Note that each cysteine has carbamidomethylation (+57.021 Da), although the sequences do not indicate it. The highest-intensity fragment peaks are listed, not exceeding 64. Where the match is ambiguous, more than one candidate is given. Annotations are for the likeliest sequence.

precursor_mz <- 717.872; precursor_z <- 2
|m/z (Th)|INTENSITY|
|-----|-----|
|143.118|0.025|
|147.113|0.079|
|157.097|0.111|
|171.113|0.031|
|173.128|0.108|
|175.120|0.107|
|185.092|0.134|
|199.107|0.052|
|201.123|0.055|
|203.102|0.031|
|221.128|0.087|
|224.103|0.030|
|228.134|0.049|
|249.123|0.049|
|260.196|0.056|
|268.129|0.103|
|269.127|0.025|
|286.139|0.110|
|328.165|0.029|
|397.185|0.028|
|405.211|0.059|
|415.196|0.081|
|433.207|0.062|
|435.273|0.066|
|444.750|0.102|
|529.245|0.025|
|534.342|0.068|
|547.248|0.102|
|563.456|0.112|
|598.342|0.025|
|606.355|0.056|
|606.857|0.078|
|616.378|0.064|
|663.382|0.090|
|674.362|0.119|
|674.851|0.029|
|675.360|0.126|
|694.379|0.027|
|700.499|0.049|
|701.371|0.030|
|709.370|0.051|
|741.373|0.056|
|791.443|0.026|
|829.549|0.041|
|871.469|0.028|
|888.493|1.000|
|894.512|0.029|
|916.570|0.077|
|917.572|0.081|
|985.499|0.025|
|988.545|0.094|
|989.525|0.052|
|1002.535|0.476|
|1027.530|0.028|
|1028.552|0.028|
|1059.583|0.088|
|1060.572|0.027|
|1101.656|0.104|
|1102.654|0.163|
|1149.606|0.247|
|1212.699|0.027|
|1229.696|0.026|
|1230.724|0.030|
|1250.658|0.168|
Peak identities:
888.493,y7
1002.535,y8
1149.606,y9
1250.658,y10
185.092,b2
674.362,y11 2+
157.097,a2
286.139,b3
175.120,y1
268.129,b3-H2O
444.750,y7 2+
547.248,b5
663.382,y5
221.128,internal TF-CO
415.196,b4-H2O
534.342,y4
435.273,y3
433.207,b4
405.211,a4
199.107,internal PT
709.370,p-NH3 2+
249.123,internal TF
171.113,internal PT-CO
871.469,y7-NH3
791.443,y6
985.499,y8-NH3
529.245,b5-H2O
Top candidate: SPTFNPQEVFIR
Probability: 99%
Molecular formula: C66H99N17O19 | Monoisotopic mass: 1433.7303 Da | Matched intensity: 63% | Backbone bonds with an ion: 10 of 11 | Source protein: Lysophosphatidic acid phosphatase type 6 (ACP6, Q9NPH0) | Location: 151-162 | Precursor neutral mass: 1433.729 Da

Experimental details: The analysed material came from Homo sapiens. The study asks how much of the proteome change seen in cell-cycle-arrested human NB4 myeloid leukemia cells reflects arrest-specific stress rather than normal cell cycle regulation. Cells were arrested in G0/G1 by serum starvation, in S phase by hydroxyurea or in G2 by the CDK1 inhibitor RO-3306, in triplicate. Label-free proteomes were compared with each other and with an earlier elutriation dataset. Sample conditions: strain: NB4; material: cells; medium: RPMI-1640; method: label-free nanoLC-MS/MS, Q Exactive, Top10 HCD. Fragmentation | HCD.